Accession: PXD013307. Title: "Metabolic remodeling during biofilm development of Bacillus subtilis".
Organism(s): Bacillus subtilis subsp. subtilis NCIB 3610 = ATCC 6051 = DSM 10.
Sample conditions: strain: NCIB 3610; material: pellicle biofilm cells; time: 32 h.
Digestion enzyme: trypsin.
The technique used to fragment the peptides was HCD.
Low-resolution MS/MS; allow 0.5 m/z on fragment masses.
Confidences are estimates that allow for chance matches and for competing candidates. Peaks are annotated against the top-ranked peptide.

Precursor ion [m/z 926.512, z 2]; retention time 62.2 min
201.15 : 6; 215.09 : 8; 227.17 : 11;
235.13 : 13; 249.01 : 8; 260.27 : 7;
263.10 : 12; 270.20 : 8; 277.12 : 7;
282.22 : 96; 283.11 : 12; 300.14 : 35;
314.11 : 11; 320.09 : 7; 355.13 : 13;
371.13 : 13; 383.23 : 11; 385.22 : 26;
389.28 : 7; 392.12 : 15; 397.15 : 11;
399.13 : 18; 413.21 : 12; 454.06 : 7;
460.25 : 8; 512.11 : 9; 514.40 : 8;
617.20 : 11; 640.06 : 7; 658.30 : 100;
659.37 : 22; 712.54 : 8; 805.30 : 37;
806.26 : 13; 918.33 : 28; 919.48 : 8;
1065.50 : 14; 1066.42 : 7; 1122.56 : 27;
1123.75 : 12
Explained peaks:
y6 658.30
b3-18 282.22
y7 805.30
b3 300.14
y10 1122.56
a4 385.22
y6 13C 659.37
y9 1065.50
y3-18 371.13
y7 13C 806.26
b4 413.21
y10 13C 1123.75
y4 460.25
b5 514.40
y2 260.27
y9 13C 1066.42
y3 389.28
Best candidate: VSLITTDGFLFPTAELK
Chance of being right: 99%
Competing matches: none found
Monoisotopic mass: 1851.0030 Da
Share of listed intensity explained: 64%
Bond coverage: 10 of 16
From protein: Pantothenate kinase (coaA, P54556)
Position in protein: 122-138
Observed mass: 1851.009 Da